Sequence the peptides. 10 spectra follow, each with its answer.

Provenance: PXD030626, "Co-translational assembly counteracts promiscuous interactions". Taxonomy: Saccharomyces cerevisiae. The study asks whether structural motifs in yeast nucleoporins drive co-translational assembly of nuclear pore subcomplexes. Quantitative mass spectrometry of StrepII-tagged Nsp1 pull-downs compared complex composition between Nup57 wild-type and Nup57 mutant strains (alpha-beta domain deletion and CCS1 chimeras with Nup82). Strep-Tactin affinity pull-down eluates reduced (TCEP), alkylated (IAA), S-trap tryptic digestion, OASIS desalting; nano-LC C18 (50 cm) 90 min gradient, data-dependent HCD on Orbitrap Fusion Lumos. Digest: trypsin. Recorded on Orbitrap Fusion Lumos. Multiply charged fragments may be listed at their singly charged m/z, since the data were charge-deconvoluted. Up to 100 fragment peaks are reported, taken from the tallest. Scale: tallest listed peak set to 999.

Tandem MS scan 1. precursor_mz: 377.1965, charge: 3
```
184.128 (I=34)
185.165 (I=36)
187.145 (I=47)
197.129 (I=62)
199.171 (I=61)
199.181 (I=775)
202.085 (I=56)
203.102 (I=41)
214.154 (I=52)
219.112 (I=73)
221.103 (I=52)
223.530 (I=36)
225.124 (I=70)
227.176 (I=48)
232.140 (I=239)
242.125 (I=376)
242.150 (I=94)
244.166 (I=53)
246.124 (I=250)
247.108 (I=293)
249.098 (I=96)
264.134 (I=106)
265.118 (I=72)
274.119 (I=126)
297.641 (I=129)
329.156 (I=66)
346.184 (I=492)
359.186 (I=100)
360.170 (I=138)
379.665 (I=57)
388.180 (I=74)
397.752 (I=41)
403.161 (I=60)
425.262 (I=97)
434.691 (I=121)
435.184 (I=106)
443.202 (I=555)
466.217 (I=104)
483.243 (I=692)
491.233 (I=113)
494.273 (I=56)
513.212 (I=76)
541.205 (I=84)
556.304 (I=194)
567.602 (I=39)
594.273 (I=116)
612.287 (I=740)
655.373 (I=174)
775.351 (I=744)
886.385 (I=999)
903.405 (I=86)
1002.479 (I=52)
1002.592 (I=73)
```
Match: LIQYEHNGR
Confidence: 0.99
Other candidates: none close
Cleavages seen: 6 of 8
Identified fragments: 199.181 is a2, 214.154 is internal IQ-CO, 227.176 is b2, 232.140 is y2, 242.125 is y4^2, 242.150 is internal IQ, 297.641 is y5-H2O^2, 329.156 is y3-NH3, 346.184 is y3, 379.665 is y6-NH3^2, 388.180 is y6^2, 443.202 is y7-H2O^2, 466.217 is y4-NH3, 483.243 is y4, 594.273 is y5-H2O, 612.287 is y5, 775.351 is y6, 886.385 is y7-NH3, 903.405 is y7

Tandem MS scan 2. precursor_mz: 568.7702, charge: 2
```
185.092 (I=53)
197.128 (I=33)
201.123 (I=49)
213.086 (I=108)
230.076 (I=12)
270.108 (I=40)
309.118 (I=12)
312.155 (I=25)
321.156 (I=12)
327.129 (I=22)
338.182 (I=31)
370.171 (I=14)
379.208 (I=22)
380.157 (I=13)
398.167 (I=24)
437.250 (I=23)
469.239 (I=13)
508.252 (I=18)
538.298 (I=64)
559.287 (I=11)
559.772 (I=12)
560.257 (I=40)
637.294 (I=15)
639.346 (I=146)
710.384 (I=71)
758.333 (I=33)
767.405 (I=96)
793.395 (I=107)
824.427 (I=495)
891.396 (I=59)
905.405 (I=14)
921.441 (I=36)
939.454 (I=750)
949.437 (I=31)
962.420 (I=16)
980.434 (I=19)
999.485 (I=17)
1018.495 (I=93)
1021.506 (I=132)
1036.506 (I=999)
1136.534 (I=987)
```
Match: DIDREEFGR
Confidence: 0.90
Other candidates: none close
Cleavages seen: 7 of 8
Identified fragments: 201.123 is a2, 379.208 is y3, 508.252 is y4, 560.257 is precursor-NH3^2, 637.294 is y5, 758.333 is b6, 793.395 is y6, 891.396 is y7-NH3, 905.405 is b7, 962.420 is b8, 1021.506 is y8, 1136.534 is precursor

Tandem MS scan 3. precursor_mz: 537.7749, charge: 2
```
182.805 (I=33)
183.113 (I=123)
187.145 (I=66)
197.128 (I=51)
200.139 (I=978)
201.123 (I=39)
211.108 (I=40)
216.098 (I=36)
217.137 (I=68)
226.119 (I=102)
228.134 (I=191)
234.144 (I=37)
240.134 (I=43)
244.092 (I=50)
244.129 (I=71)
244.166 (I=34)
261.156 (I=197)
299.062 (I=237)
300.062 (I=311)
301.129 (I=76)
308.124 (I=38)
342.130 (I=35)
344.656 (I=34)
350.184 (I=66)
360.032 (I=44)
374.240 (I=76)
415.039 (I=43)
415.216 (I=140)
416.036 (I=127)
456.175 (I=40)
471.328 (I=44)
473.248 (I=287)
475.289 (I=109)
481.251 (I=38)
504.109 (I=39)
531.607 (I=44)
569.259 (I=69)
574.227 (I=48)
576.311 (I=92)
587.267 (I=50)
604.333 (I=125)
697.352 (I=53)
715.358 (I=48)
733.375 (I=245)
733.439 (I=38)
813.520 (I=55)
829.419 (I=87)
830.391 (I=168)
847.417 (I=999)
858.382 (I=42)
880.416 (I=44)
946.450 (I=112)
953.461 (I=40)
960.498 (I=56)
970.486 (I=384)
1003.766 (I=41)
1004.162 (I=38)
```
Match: NLNEETLNK
Confidence: 0.99
Other candidates: none close
Cleavages seen: 7 of 8
Identified fragments: 200.139 is a2, 211.108 is b2-NH3, 216.098 is internal NE-CO, 228.134 is b2, 244.092 is internal NE, 244.129 is y2-NH3, 261.156 is y2, 374.240 is y3, 475.289 is y4, 604.333 is y5, 715.358 is y6-H2O, 733.375 is y6, 830.391 is y7-NH3, 847.417 is y7, 960.498 is y8

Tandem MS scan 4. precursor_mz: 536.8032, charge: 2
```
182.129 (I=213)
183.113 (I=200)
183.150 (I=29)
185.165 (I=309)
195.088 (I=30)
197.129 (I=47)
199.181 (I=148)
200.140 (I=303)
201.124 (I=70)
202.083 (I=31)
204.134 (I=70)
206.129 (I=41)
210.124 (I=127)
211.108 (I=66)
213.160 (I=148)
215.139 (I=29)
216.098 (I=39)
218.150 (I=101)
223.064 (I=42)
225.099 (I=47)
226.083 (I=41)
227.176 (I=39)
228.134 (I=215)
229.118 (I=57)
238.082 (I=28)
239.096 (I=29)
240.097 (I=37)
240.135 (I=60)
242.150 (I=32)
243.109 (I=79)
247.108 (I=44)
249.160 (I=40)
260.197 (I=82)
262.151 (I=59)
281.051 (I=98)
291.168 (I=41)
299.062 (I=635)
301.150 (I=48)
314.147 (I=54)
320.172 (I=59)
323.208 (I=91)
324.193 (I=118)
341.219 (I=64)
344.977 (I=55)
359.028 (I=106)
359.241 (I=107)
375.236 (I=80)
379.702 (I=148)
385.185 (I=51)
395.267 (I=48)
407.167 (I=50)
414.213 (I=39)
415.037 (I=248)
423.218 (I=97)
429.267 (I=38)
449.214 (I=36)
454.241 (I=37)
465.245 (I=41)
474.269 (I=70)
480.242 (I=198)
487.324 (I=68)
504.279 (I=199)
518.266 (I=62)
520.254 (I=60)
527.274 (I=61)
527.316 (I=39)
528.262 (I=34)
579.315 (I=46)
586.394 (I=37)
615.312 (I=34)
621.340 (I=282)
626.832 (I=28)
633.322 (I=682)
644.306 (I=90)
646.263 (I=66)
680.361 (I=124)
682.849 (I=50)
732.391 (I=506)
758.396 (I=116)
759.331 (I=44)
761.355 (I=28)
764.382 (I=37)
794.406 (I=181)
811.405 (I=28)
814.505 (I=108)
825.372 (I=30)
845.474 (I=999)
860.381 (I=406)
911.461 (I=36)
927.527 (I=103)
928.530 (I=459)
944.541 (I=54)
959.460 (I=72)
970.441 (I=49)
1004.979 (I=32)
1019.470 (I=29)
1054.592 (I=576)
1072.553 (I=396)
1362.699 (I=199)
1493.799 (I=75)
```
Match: QVLVEEISR
Confidence: 0.99
Other candidates: none close
Cleavages seen: 7 of 8
Identified fragments: 200.140 is a2, 210.124 is b2-H2O, 211.108 is b2-NH3, 228.134 is b2, 262.151 is y2, 323.208 is b3-H2O, 324.193 is b3-NH3, 341.219 is b3, 375.236 is y3, 504.279 is y4, 615.312 is y5-H2O, 633.322 is y5, 680.361 is b6-H2O, 732.391 is y6, 845.474 is y7, 944.541 is y8

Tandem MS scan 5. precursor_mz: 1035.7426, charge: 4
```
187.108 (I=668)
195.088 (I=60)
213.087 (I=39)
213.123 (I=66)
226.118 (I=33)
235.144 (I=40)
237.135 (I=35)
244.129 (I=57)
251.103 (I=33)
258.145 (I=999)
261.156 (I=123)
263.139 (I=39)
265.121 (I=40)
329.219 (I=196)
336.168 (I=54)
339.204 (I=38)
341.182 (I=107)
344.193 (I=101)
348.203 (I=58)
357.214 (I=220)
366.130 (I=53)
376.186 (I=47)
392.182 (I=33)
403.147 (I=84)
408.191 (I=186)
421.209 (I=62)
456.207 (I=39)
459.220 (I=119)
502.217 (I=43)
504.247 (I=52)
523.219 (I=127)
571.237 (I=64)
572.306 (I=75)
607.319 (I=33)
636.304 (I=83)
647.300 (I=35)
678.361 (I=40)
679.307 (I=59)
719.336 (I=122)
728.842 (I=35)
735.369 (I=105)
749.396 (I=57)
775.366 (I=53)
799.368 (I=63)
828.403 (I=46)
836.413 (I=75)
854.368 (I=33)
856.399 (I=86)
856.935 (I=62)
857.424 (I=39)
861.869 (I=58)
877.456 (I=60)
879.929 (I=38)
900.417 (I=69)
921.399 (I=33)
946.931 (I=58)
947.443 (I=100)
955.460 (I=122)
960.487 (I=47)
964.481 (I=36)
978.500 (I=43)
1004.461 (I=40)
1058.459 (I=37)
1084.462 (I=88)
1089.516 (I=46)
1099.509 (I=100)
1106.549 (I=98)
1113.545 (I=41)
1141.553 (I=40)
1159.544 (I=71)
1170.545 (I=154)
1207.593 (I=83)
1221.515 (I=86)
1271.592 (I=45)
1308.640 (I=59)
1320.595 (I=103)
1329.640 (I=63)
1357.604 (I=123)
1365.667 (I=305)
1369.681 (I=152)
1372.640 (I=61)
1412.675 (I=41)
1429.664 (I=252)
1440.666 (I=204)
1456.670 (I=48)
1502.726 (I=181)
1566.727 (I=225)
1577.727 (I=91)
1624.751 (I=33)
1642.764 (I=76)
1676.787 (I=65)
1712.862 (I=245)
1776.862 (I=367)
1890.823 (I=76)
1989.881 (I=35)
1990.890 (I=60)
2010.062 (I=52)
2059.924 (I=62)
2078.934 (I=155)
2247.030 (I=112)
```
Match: SVAVYSDPDKYSQHVTDADVSVPLHGTTAAQTYLDM(ox)NK
Confidence: 0.99
Other candidates: none close
Cleavages seen: 21 of 37
Identified fragments: 187.108 is b2, 195.088 is internal HG, 213.087 is internal DP, 235.144 is internal VY-CO, 237.135 is internal HV, 244.129 is y2-NH3, 251.103 is internal YS, 258.145 is b3, 261.156 is y2, 263.139 is internal VY, 265.121 is internal TY, 329.219 is a4, 339.204 is b4-H2O, 341.182 is internal PDK, 344.193 is y3-CH4SO, 348.203 is internal PLH, 357.214 is b4, 366.130 is internal YSD, 392.182 is internal YLD, 403.147 is internal TDAD, 408.191 is y3, 421.209 is internal AVYS, 456.207 is internal DPDK, 459.220 is y4-CH4SO, 504.247 is internal PDKY, 523.219 is y4, 572.306 is y5-CH4SO, 607.319 is internal PLHGTT, 636.304 is y5, 719.336 is internal PDKYSQ, 735.369 is y6-CH4SO, 799.368 is y6, 836.413 is y7-CH4SO, 879.929 is y16-H2O^2, 900.417 is y7, 946.931 is b17^2, 964.481 is y8-CH4SO, 1099.509 is y9, 1106.549 is y10-CH4SO, 1170.545 is y10, 1207.593 is y11-CH4SO, 1271.592 is y11, 1308.640 is y12-CH4SO, 1365.667 is y13-CH4SO, 1372.640 is y12, 1412.675 is a13, 1429.664 is y13, 1440.666 is b13, 1502.726 is y14-CH4SO, 1566.727 is y14, 1577.727 is b14, 1676.787 is b15, 1712.862 is y16-CH4SO, 1776.862 is y16, 2078.934 is b19, 2247.030 is b21-H2O

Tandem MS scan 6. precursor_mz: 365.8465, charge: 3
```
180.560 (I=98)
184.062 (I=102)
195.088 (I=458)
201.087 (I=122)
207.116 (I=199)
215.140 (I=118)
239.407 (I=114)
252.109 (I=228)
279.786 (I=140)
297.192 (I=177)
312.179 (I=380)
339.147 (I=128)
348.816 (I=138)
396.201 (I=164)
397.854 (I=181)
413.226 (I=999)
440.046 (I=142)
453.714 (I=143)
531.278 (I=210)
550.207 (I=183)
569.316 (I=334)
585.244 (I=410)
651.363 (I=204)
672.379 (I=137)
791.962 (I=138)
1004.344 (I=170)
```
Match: AEM(ox)PPEHLR
Confidence: 0.90
Other candidates: none close
Cleavages seen: 2 of 8
Identified fragments: 201.087 is b2, 651.363 is y5

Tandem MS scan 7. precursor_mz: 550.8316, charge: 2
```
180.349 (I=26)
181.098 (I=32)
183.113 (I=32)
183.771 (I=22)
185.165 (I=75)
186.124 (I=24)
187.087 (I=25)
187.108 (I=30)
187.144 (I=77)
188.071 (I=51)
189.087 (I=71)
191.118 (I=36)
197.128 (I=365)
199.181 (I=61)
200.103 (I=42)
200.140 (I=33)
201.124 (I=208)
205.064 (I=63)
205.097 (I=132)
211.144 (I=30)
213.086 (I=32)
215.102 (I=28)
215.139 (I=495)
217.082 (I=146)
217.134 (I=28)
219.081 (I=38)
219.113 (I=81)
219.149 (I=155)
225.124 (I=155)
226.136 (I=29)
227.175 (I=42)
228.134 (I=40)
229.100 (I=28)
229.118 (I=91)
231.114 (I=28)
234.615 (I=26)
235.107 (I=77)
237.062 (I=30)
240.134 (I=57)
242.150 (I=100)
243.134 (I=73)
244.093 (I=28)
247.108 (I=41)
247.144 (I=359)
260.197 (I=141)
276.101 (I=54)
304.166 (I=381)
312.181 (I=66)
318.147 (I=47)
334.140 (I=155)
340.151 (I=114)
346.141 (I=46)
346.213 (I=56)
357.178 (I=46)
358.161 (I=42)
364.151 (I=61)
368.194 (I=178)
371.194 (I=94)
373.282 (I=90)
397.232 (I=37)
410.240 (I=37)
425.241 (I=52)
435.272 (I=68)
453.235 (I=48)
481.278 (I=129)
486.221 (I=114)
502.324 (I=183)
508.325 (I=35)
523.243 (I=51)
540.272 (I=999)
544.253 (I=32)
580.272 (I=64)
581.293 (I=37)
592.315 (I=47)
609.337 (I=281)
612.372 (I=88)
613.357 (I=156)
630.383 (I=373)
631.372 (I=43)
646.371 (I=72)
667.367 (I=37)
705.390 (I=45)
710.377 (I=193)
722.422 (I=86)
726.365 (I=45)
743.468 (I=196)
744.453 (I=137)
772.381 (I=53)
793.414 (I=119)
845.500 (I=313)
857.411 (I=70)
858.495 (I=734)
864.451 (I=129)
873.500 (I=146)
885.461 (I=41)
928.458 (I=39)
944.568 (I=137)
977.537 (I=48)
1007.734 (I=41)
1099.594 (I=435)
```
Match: GVVTLEEILK
Confidence: 0.90
Other candidates: none close
Cleavages seen: 7 of 9
Identified fragments: 260.197 is y2, 373.282 is y3, 502.324 is y4, 613.357 is y5-H2O, 631.372 is y5, 710.377 is b7-H2O, 744.453 is y6, 845.500 is y7, 944.568 is y8

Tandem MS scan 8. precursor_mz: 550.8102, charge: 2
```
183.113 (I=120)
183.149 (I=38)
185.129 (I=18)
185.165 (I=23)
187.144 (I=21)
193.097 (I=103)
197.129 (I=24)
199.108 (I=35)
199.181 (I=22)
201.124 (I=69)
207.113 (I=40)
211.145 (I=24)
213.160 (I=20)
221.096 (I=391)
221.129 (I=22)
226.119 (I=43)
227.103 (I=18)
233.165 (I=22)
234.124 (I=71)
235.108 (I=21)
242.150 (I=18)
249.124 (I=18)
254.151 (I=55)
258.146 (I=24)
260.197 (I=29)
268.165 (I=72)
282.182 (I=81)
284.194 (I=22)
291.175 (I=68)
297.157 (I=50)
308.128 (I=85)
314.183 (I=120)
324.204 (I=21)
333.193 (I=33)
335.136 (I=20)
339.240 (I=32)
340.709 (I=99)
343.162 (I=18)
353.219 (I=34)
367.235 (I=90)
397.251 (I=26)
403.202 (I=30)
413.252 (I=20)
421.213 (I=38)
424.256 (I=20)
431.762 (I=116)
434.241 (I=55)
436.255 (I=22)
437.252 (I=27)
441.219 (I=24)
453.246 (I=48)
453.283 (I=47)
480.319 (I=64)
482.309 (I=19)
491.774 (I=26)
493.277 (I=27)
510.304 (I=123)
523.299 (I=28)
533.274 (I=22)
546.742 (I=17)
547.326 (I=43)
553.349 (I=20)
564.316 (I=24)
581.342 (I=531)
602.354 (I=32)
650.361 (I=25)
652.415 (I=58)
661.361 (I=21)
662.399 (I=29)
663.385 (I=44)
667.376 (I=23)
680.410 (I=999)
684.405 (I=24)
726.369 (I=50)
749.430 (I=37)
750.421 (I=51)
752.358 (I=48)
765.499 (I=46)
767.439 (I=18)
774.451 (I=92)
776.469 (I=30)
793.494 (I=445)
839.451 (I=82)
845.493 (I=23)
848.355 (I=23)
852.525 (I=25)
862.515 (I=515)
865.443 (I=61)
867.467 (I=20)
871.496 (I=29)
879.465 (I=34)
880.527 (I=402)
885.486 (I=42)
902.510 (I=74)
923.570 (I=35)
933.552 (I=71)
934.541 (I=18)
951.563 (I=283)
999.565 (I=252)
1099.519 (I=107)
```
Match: TPQNILTWK
Confidence: 0.90
Other candidates: none close
Cleavages seen: 6 of 8
Identified fragments: 199.108 is b2, 333.193 is y2, 434.241 is y3, 491.774 is y8-NH3^2, 547.326 is y4, 667.376 is b6, 750.421 is b7-H2O, 774.451 is y6, 885.486 is y7-NH3, 902.510 is y7, 999.565 is y8

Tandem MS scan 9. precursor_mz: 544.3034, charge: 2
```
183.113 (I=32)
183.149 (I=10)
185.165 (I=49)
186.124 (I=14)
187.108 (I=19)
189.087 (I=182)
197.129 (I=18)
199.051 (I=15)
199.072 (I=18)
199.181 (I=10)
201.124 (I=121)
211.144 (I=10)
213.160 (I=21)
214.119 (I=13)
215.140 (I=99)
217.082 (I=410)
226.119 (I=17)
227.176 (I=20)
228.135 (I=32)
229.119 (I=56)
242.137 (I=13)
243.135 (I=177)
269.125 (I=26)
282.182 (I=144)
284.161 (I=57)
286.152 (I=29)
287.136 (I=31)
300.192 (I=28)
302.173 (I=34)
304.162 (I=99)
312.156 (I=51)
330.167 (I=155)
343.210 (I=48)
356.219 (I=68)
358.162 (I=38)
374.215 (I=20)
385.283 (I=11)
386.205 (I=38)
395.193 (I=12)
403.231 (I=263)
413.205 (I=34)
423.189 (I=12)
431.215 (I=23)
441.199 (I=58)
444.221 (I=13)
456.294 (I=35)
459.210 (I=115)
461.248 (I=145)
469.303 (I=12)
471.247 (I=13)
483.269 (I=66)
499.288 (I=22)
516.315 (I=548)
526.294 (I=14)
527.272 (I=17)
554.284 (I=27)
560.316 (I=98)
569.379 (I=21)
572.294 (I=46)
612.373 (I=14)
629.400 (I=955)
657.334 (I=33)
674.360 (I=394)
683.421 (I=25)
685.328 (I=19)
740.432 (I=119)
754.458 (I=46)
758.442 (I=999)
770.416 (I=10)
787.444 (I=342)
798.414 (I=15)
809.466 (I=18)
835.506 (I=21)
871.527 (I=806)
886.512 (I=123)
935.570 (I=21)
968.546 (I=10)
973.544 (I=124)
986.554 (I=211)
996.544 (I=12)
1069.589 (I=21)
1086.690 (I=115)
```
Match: TDLELLVER
Confidence: 0.99
Other candidates: none close
Cleavages seen: 7 of 8
Identified fragments: 185.165 is internal LV-CO, 189.087 is a2, 199.072 is b2-H2O, 199.181 is internal LL-CO, 201.124 is internal DL-CO, 213.160 is internal LV, 215.140 is internal LE-CO, 217.082 is b2, 227.176 is internal LL, 229.119 is internal DL, 243.135 is internal LE, 286.152 is y2-H2O, 287.136 is y2-NH3, 302.173 is a3, 304.162 is y2, 312.156 is b3-H2O, 330.167 is b3, 356.219 is internal LEL, 358.162 is internal DLE, 386.205 is y3-NH3, 403.231 is y3, 431.215 is a4, 441.199 is b4-H2O, 459.210 is b4, 469.303 is internal LELL, 471.247 is internal DLEL, 499.288 is y4-NH3, 516.315 is y4, 554.284 is b5-H2O, 572.294 is b5, 612.373 is y5-NH3, 629.400 is y5, 740.432 is y6-H2O, 758.442 is y6, 871.527 is y7, 968.546 is y8-H2O, 986.554 is y8

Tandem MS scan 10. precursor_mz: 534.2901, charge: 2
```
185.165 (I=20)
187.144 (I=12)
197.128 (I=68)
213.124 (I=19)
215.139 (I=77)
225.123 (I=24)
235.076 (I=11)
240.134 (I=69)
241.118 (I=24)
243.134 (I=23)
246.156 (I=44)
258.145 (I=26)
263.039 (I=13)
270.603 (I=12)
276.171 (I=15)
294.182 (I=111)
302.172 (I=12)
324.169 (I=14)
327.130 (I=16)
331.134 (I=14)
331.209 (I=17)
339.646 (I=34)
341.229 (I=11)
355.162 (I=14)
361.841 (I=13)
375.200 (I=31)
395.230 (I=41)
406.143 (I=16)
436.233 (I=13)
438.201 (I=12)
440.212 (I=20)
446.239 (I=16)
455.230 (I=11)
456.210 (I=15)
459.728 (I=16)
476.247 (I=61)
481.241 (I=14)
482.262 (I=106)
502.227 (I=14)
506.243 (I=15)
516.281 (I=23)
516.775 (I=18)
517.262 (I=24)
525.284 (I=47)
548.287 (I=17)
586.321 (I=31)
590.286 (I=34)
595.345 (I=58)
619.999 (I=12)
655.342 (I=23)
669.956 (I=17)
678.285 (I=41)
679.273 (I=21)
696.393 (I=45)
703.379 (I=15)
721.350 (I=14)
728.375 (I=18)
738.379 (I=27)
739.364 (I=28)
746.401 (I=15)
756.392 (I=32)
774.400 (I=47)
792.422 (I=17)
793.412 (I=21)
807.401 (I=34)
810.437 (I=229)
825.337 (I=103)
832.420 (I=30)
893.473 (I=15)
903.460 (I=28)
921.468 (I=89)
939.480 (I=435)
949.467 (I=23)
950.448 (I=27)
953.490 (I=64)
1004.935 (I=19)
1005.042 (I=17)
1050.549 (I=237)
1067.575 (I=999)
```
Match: KENTLSTFK
Confidence: 0.99
Other candidates: none close
Cleavages seen: 8 of 8
Identified fragments: 240.134 is b2-H2O, 241.118 is b2-NH3, 258.145 is b2, 276.171 is y2-H2O, 294.182 is y2, 302.172 is internal TLS, 355.162 is b3-NH3, 395.230 is y3, 455.230 is b4-H2O, 456.210 is b4-NH3, 482.262 is y4, 525.284 is precursor-H2O^2, 586.321 is b5, 595.345 is y5, 655.342 is b6-H2O, 696.393 is y6, 746.401 is a7, 756.392 is b7-H2O, 774.400 is b7, 792.422 is y7-H2O, 793.412 is y7-NH3, 810.437 is y7, 893.473 is a8, 903.460 is b8-H2O, 921.468 is b8, 939.480 is y8, 1067.575 is precursor